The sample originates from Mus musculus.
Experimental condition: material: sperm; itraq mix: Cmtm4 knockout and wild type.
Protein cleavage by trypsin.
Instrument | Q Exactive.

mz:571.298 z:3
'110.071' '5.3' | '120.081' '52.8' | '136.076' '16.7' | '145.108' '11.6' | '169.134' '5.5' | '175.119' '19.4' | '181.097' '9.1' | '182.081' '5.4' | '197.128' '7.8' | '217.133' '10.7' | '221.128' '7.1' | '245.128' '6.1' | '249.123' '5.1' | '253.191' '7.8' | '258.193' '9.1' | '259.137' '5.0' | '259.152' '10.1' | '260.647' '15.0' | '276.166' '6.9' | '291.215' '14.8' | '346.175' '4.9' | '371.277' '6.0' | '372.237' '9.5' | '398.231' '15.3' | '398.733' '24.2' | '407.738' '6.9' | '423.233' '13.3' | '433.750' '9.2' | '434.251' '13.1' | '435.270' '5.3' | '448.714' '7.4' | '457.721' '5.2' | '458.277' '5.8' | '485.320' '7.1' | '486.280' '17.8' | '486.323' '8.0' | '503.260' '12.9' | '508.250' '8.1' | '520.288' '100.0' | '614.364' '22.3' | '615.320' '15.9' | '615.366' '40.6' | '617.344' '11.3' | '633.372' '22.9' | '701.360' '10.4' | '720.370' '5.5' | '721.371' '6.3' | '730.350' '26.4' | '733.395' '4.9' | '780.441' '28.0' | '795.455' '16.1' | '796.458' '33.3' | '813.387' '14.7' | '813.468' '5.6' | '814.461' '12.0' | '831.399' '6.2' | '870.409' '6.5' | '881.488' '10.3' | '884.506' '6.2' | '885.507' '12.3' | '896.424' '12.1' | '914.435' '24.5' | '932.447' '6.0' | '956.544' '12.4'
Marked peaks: 175.119 is y1 +R | 276.166 is y2 +T | 423.233 is y3 +F | 520.288 is y4 +P | 260.647 is y4^2 | 633.372 is y5 +L | 780.441 is y6 +F | 881.488 is y7 +T | 259.152 is b1 +(itraq4)-N | 372.237 is b2 +L | 486.280 is b3 +N | 615.320 is b4 +E | 730.350 is b5 +D | 831.399 is b6 +T | 932.447 is b7 +T | 259.137 is y2-17 | 503.260 is y4-17 | 615.366 is y5-18 | 813.387 is b6-18 | 914.435 is b7-18 | 217.133 is internal-PF-28 | 221.128 is internal-TF-28 | 245.128 is internal-PF | 249.123 is internal-TF | 346.175 is internal-PFT | 120.081 is immonium F | 145.108 is intact tag
Top hit: (itraq4)-NLNEDTTFLPFTR (secure)
Monoisotopic mass: 1710.8699 Da
Share of listed intensity explained: 57%
Bond coverage: 12 of 12
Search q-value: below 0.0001
Protein: Thimet oligopeptidase (Thop1, Q8C1A5)
Organism: Mus musculus
Neutral mass: 1710.872 Da
Order not fixed by the main ion series: none